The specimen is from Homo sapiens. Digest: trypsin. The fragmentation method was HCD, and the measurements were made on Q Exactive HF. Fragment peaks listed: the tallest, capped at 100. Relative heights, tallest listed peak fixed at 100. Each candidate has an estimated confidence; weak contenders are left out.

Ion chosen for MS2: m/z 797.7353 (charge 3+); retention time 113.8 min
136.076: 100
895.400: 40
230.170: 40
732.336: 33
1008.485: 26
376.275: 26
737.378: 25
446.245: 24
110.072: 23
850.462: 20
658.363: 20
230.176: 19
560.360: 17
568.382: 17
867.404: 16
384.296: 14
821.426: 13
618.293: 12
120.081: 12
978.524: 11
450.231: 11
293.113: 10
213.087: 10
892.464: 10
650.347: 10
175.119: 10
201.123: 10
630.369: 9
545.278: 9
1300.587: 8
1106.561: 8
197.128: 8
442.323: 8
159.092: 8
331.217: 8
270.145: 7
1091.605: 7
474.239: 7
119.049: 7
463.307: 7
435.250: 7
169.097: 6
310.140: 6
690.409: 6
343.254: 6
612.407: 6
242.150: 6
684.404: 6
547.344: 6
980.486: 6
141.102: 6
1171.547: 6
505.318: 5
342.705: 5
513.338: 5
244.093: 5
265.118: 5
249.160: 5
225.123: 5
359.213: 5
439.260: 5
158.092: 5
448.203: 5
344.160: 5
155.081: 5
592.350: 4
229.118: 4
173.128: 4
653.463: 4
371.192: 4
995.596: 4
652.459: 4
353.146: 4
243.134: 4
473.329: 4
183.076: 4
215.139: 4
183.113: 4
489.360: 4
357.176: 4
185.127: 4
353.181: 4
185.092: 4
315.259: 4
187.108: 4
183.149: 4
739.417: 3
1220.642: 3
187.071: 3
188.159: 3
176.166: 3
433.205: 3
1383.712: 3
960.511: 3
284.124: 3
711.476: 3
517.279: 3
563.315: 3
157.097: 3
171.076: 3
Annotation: {"y(1)": 175.119, "y(4)": 450.231, "y(5)": 563.315, "y(6)": 650.347, "y(7)": 737.378, "y(8)": 850.462, "y(9)": 978.524, "y(10)": 1091.605, "y(11)": 1220.642, "y(12)": 1383.712, "b(1)": 331.217, "b(2)": 446.245, "b(4)": 618.293, "b(5)": 732.336, "b(6)": 895.400, "b(7)": 1008.485, "b(8)": 1171.547, "b(9)": 1300.587, "y(1)-NH3": 158.092, "y(4)-NH3": 433.205, "y(9)-H2O": 960.511, "y(14)-H2O++": 821.426, "a(6)": 867.404, "a(7)": 980.486, "int LS-CO": 173.128, "int LS-H2O": 183.113, "int IT-H2O": 197.128, "int LS": 201.123, "int IT": 215.139, "int EI-H2O": 225.123, "int IQ": 242.150, "int EI": 243.134, "int YE-CO": 265.118, "int YE": 293.113, "int EIQ-H2O": 353.181, "int EIQ": 371.192, "imm. Y": 136.076, "tag ion": 230.170}
Possible identities: {"(tmt)-TN(deam)GDNYLYEIQLSSITSSR": "99%"}
Modifications: a TMT 6/10/11-plex tag on the N-terminus and deamidation on N2; Molecular formula: C100[13C]4H164N25[15N]O38; Calculated mass: 2390.1804 Da; Mass error: +1.5 ppm; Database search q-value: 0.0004; From protein: Cation-independent mannose-6-phosphate receptor (IGF2R, P11717); Species: Homo sapiens; Residues whose order the peaks leave open: G3-D4, T16-S18